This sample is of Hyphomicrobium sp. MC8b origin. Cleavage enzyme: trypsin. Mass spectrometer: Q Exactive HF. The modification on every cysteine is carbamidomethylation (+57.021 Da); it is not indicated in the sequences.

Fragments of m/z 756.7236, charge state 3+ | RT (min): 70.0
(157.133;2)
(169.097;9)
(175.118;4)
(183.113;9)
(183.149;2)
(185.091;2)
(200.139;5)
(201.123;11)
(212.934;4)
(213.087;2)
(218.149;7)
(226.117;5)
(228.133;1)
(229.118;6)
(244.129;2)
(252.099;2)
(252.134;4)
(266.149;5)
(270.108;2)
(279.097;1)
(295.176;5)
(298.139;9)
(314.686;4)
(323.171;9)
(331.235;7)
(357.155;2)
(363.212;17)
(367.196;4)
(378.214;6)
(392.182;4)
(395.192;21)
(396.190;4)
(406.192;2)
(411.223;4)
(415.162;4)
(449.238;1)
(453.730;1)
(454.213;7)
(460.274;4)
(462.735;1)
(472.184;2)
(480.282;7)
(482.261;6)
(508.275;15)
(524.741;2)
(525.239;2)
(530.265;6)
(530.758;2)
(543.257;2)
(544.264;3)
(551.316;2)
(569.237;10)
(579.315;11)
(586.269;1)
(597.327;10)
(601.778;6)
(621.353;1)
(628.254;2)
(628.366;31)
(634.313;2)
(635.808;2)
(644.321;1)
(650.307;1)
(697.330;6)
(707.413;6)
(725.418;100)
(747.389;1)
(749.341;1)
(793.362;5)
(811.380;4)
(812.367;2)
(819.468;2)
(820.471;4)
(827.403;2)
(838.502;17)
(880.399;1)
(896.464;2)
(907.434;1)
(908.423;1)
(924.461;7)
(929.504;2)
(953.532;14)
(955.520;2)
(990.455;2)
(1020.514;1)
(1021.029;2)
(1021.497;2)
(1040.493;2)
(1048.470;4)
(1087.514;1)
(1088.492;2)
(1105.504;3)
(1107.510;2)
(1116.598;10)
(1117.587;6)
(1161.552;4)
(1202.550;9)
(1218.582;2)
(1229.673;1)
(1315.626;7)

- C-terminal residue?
  Lysine, symbol K.

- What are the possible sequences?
  IDPGPAMDKNLYDLPPAELAK, 0.99

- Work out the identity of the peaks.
  169.10 -> PA internal | 185.09 -> DP-CO internal | 200.14 -> y2-H2O | 201.12 -> a2 | 213.09 -> DP internal | 218.15 -> y2 | 226.12 -> GPA internal | 228.13 -> NL internal | 229.12 -> b2 | 244.13 -> DK internal | 252.13 -> PGP internal | 266.15 -> PPA internal | 270.11 -> DPG internal | 279.10 -> YD internal | 298.14 -> PAE internal | 314.69 -> y6^2+ | 323.17 -> PGPA internal | 331.24 -> y3 | 357.16 -> GPAM internal | 363.21 -> y7^2+ | 392.18 -> LYD internal | 395.19 -> PPAE internal | 411.22 -> PAEL internal | 415.16 -> PAMD internal | 454.21 -> b9-H2O^2+ | 460.27 -> y4 | 482.26 -> PAELA internal | 508.28 -> PPAEL internal | 543.26 -> PAMDK internal | 569.24 -> PGPAMD internal | 579.32 -> PPAELA internal | 628.37 -> y6 | 707.41 -> y7-H2O | 725.42 -> y7 | 838.50 -> y8 | 907.43 -> b9-H2O | 908.42 -> b9-NH3 | 953.53 -> y9 | 1020.51 -> y19^2+ | 1116.60 -> y10 | 1229.67 -> y11 | 1315.63 -> b12

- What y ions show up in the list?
  y2, y3, y4, y6, y7, y8, y9, y10, y11 and y19.

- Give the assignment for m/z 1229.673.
  Ion: y11. m/z: 1229.673. Corresponds to the last 11 residues (LYDLPPAELAK), charge 1+.

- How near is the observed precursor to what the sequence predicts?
  Calculation gives m/z 756.7242, hence an error of -0.8 ppm.

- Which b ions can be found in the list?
  b2 and b12.